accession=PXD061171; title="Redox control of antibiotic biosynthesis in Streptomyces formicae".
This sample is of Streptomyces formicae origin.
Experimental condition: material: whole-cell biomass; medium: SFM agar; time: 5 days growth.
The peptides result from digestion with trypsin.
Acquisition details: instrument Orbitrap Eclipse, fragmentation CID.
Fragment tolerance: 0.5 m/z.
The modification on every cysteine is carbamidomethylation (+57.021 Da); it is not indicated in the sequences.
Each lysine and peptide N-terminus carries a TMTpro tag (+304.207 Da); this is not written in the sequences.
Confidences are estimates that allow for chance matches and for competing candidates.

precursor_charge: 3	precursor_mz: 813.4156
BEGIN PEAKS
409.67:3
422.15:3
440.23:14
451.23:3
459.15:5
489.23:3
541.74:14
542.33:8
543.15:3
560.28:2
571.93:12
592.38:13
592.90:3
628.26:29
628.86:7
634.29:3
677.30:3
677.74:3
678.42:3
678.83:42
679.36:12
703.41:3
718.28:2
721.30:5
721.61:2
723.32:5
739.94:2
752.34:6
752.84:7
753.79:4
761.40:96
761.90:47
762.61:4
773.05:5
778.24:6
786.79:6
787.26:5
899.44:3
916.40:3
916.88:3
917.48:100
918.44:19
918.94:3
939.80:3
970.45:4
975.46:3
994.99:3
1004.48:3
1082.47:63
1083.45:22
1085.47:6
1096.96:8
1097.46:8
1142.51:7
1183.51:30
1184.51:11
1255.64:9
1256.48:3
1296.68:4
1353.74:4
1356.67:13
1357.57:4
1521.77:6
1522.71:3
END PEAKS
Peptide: VDN(+0.98)SPVPAGITPDFYAGWAR
Certainty: 0.95
Mass error: +0.5 ppm | Intensity explained: 75% | Bonds covered: 11 of 19 | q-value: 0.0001 | Protein match: Flagellar hook-length control protein FliK (KY5_7610, A0A291QM47) | Precursor neutral mass: 2437.225 Da
Interpreted peaks: 489.23 (y4), 541.74 (y9^2+), 560.28 (y5), 571.93 (b9^2+), 592.38 (y10^2+), 628.26 (b10^2+), 634.29 (b3), 677.30 (y12^2+), 678.83 (b11^2+), 703.41 (b4-18), 721.30 (b4), 723.32 (y6), 761.40 (y14^2+), 899.44 (b6-18), 917.48 (b6), 918.44 (b6 13C), 975.46 (b16^2+), 994.99 (b17-18^2+), 1082.47 (y9), 1083.45 (y9 13C), 1085.47 (b8), 1096.96 (b18^2+), 1142.51 (b9), 1183.51 (y10), 1184.51 (y10 13C), 1255.64 (b10), 1256.48 (b10 13C), 1296.68 (y11), 1353.74 (y12), 1356.67 (b11), 1357.57 (b11 13C), 1521.77 (y14), 1522.71 (y14 13C)